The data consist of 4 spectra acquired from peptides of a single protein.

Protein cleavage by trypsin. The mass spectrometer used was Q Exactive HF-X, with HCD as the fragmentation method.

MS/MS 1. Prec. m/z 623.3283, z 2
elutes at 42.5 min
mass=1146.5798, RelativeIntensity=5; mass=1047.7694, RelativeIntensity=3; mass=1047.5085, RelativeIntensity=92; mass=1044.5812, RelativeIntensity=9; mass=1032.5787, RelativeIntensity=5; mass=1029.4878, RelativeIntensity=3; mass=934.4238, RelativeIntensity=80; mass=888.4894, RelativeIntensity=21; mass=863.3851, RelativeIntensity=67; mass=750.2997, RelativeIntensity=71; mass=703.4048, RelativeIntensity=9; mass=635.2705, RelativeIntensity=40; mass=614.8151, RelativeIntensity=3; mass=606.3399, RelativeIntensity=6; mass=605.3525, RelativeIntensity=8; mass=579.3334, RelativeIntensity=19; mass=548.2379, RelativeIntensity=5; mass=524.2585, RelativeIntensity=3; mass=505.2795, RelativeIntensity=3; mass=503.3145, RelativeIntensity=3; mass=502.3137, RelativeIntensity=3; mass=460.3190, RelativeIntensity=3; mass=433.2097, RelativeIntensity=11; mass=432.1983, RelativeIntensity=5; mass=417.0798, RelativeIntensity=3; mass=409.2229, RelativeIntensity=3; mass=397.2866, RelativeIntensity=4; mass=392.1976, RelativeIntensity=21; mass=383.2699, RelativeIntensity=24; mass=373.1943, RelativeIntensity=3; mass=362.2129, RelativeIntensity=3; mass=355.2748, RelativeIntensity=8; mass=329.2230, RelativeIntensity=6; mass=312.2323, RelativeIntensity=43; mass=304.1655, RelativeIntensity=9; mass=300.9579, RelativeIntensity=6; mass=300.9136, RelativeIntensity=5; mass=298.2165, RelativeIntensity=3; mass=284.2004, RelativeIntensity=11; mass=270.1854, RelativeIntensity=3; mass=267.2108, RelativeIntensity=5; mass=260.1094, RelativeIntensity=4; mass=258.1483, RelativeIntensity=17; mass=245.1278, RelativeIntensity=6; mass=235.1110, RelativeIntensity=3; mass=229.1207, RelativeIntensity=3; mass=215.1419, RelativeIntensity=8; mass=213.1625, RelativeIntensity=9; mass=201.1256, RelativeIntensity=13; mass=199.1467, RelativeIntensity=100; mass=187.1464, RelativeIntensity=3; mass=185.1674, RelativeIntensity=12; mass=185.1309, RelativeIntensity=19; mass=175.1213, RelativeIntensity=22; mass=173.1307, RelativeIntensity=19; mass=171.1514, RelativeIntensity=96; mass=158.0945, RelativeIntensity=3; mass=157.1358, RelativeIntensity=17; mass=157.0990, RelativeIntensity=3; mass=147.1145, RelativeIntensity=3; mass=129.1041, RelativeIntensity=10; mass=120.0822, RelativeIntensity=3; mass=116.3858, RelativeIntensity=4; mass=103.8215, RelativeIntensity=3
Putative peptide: VVLAIDSDEER (very high, 99%)
Fragment ions:
m/z 157.1358: int. LA-CO
m/z 158.0945: y1-NH3
m/z 171.1514: a2
m/z 175.1213: y1
m/z 185.1309: int. LA
m/z 185.1674: int. VL-CO
m/z 199.1467: b2
m/z 201.1256: int. ID-CO
m/z 213.1625: int. VL
m/z 229.1207: int. ID
m/z 284.2004: int. VLA
m/z 298.2165: int. LAI
m/z 304.1655: y2
m/z 312.2323: b3
m/z 355.2748: a4
m/z 383.2699: b4
m/z 397.2866: int. VLAI
m/z 432.1983: y7^2
m/z 433.2097: y3
m/z 524.2585: y9^2
m/z 548.2379: y4
m/z 614.8151: prec-NH3^2
m/z 635.2705: y5
m/z 750.2997: y6
m/z 863.3851: y7
m/z 934.4238: y8
m/z 1047.5085: y9
m/z 1146.5798: y10

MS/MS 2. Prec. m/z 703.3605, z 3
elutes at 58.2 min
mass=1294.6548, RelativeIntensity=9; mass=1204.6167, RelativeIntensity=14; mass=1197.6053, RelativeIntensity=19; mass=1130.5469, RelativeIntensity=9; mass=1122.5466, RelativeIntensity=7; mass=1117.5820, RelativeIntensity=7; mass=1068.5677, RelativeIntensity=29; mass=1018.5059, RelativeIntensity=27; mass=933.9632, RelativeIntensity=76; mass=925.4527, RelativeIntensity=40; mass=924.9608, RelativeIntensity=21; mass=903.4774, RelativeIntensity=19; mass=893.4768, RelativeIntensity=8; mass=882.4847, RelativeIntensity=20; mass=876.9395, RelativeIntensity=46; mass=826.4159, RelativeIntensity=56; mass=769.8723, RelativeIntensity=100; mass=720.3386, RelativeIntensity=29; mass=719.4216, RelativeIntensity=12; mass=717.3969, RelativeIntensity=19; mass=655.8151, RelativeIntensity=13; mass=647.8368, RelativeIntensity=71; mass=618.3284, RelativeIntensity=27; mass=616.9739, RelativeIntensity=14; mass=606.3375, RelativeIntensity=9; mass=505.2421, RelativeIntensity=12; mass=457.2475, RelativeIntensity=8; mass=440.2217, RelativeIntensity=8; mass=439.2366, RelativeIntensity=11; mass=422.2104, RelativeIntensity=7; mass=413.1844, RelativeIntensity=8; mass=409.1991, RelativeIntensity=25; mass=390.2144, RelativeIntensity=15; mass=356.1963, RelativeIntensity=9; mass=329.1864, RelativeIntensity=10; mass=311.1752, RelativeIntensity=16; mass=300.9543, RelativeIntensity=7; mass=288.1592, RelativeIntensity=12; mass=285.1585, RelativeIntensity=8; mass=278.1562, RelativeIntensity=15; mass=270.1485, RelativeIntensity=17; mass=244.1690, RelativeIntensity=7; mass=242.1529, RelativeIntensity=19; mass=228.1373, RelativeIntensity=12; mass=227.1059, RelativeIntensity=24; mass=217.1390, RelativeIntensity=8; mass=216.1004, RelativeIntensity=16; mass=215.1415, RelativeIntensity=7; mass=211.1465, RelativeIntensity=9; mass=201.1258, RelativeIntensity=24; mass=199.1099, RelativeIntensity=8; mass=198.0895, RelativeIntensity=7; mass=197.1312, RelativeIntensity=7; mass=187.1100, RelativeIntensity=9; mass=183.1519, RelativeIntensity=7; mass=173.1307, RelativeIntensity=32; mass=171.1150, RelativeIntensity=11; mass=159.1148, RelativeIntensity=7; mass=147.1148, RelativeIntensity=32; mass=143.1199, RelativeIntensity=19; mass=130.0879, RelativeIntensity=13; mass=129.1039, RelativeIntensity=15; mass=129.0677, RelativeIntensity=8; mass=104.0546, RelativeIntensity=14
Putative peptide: AGINTIVELTDRTEADMMK (very high, 99%)
Fragment ions:
m/z 104.0546: immonium M
m/z 129.0677: b2
m/z 129.1039: y1-H2O
m/z 130.0879: y1-NH3
m/z 143.1199: int. GI-CO
m/z 147.1148: y1
m/z 171.1150: int. GI
m/z 197.1312: int. TI-H2O
m/z 198.0895: int. NT-H2O
m/z 215.1415: int. TI
m/z 216.1004: int. NT
m/z 228.1373: int. IN
m/z 242.1529: b3
m/z 278.1562: y2
m/z 285.1585: int. GIN
m/z 311.1752: int. INT-H2O
m/z 329.1864: int. INT
m/z 356.1963: b4
m/z 409.1991: y3
m/z 413.1844: y7^2
m/z 439.2366: b5-H2O
m/z 440.2217: b5-NH3
m/z 457.2475: b5
m/z 655.8151: y11^2
m/z 720.3386: y12^2
m/z 769.8723: y13^2
m/z 826.4159: y14^2
m/z 876.9395: y15^2
m/z 924.9608: y16-H2O^2
m/z 925.4527: y16-NH3^2
m/z 933.9632: y16^2
Another precursor seems to contribute: SLSVDWVLDASGR (2+), giving b2 201.1258, b3 288.1592, y4 390.2144, y5 505.2421, y6 618.3284, y7 717.3969, y8 903.4774, y9 1018.5059, y10 1117.5820, y11 1204.6167

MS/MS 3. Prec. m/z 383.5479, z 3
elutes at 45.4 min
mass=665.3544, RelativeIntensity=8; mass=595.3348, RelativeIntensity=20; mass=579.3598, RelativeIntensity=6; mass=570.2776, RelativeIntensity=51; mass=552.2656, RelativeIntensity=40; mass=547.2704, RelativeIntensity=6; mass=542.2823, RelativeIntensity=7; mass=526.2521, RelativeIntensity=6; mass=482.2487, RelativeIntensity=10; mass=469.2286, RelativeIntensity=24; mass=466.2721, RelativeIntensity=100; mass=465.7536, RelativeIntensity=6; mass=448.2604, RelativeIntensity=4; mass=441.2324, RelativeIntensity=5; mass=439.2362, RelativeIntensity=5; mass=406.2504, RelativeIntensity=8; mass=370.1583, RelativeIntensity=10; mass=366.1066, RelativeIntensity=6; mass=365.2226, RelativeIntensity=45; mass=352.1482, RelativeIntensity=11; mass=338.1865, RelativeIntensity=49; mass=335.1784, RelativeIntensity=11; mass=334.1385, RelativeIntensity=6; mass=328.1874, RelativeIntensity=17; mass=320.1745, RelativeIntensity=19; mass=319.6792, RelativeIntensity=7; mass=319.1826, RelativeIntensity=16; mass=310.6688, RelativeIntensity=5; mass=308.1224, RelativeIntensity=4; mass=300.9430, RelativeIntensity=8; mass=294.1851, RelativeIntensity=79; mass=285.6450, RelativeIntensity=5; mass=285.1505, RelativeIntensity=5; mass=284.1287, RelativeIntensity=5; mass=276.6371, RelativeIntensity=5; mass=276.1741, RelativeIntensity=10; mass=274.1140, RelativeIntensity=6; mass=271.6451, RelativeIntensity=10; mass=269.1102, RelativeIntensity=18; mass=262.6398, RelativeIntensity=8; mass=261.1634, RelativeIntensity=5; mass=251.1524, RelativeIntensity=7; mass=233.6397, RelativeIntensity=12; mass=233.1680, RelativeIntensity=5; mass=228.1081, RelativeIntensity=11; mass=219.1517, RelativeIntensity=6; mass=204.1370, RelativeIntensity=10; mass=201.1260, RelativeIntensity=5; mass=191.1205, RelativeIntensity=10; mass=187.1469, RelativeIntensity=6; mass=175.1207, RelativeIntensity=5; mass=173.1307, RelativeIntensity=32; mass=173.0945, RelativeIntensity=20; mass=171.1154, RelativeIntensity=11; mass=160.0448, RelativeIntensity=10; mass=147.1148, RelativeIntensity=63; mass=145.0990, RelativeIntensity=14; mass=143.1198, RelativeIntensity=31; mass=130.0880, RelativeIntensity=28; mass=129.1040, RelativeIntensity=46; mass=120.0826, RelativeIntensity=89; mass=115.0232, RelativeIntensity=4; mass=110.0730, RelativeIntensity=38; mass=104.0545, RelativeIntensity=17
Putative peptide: SLHMTITAFK (very high, 99%)
Fragment ions:
m/z 104.0545: immonium M
m/z 110.0730: immonium H
m/z 120.0826: immonium F
m/z 129.1040: y1-H2O
m/z 130.0880: y1-NH3
m/z 145.0990: int. TA-CO
m/z 147.1148: y1
m/z 173.0945: int. TA
m/z 173.1307: a2
m/z 201.1260: b2
m/z 233.6397: y4^2
m/z 251.1524: int. LH
m/z 269.1102: int. HM
m/z 276.1741: y2-H2O
m/z 276.6371: b5-H2O^2
m/z 285.6450: b5^2
m/z 294.1851: y2
m/z 320.1745: b3-H2O
m/z 338.1865: b3
m/z 352.1482: int. HMT-H2O
m/z 365.2226: y3
m/z 370.1583: int. HMT
m/z 441.2324: a4
m/z 448.2604: y4-H2O
m/z 465.7536: y8-H2O^2
m/z 466.2721: y4
m/z 469.2286: b4
m/z 542.2823: a5
m/z 552.2656: b5-H2O
m/z 570.2776: b5
m/z 579.3598: y5
m/z 665.3544: b6-H2O

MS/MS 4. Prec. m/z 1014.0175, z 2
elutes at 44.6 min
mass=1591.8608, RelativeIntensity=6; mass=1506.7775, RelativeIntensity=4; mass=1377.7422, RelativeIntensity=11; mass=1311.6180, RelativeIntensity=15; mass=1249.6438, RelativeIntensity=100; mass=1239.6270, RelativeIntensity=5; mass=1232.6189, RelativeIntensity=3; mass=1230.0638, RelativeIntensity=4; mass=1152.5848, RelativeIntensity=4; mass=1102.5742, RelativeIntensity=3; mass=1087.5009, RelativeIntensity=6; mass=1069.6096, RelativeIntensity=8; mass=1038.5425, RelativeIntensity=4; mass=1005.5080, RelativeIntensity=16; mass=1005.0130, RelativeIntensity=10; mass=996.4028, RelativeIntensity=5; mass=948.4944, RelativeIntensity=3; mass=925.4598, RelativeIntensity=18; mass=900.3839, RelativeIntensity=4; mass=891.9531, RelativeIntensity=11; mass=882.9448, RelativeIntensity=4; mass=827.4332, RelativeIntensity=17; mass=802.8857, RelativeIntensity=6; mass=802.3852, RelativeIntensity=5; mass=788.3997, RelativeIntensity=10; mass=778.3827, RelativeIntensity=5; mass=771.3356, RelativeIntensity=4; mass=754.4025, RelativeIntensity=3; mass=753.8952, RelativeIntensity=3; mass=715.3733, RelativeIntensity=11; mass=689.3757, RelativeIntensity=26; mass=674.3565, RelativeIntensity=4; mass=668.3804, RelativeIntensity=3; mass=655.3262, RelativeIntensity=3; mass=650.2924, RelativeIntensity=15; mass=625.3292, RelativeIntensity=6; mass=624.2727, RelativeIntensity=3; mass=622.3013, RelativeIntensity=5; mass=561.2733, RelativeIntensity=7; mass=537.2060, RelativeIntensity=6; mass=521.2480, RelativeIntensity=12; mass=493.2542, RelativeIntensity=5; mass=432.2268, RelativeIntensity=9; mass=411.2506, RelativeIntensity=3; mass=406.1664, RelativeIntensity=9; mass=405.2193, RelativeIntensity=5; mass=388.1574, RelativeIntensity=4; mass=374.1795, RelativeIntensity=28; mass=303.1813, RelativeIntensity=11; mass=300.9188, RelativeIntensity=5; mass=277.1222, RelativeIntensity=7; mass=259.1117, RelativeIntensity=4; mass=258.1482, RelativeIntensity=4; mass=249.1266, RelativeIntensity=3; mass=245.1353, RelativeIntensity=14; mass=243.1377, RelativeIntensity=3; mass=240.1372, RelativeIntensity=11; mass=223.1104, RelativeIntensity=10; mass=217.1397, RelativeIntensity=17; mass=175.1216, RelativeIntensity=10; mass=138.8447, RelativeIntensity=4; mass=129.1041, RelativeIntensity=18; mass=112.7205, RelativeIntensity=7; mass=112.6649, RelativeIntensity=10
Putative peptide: MIEFEKPNIHNIEEGAR (very high, 99%)
Fragment ions:
m/z 175.1216: y1
m/z 217.1397: a2
m/z 240.1372: int. EK-H2O
m/z 243.1377: int. IE
m/z 245.1353: b2
m/z 249.1266: int. EF-CO
m/z 258.1482: int. EK
m/z 259.1117: int. EF-H2O
m/z 277.1222: int. EF
m/z 303.1813: y3
m/z 374.1795: b3
m/z 388.1574: int. EFE-H2O
m/z 405.2193: int. FEK
m/z 406.1664: int. EFE
m/z 432.2268: y4
m/z 493.2542: a4
m/z 521.2480: b4
m/z 561.2733: y5
m/z 622.3013: a5
m/z 625.3292: y11^2
m/z 650.2924: b5
m/z 674.3565: y6
m/z 689.3757: y12^2
m/z 753.8952: y13^2
m/z 754.4025: y13^2 13C
m/z 778.3827: b6
m/z 788.3997: y7
m/z 827.4332: y14^2
m/z 882.9448: y15-H2O^2
m/z 891.9531: y15^2
m/z 925.4598: y8
m/z 948.4944: y16^2
m/z 1005.0130: prec-H2O^2
m/z 1005.5080: prec-NH3^2
m/z 1038.5425: y9
m/z 1102.5742: b9
m/z 1152.5848: y10
m/z 1232.6189: y11-NH3
m/z 1239.6270: b10
m/z 1249.6438: y11
m/z 1377.7422: y12
m/z 1506.7775: y13

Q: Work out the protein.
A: DNA-directed RNA polymerase subunit alpha (rpoA, A0AB35G077, Leuconostoc gelidum).

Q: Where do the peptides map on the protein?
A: MIEFEKPNIHNIEEGAR (1-17), VVLAIDSDEER (83-93), SLHMTITAFK (133-142), AGINTIVELTDRTEADMMK (269-287).

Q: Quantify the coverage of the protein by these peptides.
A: Coverage = 57/314 residues = 18%.